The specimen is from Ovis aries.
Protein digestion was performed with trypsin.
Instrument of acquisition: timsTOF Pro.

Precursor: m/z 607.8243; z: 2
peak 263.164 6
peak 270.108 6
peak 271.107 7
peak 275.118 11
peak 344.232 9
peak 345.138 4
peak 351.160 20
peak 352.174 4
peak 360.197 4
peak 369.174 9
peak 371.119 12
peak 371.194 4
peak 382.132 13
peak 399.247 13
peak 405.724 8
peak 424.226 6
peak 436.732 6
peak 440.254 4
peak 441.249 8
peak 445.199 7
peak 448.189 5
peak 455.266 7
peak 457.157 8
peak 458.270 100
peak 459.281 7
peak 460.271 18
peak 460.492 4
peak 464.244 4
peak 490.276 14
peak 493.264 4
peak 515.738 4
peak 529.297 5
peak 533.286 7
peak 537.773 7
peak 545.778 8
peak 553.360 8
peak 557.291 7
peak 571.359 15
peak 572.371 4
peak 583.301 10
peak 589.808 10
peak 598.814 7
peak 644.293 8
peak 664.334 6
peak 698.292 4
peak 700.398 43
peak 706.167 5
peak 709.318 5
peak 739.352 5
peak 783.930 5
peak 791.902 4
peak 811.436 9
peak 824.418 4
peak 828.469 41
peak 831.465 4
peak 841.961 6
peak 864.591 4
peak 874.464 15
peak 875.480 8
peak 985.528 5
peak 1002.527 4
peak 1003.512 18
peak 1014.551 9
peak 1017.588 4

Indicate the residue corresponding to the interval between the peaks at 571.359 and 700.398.
The step is 129.039; glutamate (E) has residue mass 129.043 and matches it.

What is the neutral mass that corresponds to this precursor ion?
Subtract 1.00728 from the m/z and multiply the result by 2: 1213.634 Da.

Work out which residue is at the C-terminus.
R = arginine.

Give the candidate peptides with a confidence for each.
EASVQEIPVSR (very high)

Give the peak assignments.
mz,ion
458.270,y4
571.359,y5
700.398,y6
828.469,y7
1014.551,y9
644.293,b6
440.254,y4-H2O
441.249,y4-NH3
811.436,y7-NH3
405.724,y7-H2O++
455.266,y8-H2O++
270.108,b3-H2O
369.174,b4-H2O
739.352,b7-H2O
598.814,p-H2O++
371.194,int. QEI

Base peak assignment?
mz=458.270; ion=y4; description=the last 4 residues (PVSR), charge 1+

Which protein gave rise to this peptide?
Plasminogen (PLG, P81286), residues 179 to 189 (not unique: other genes encoding it, 1).

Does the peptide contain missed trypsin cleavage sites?
None were missed.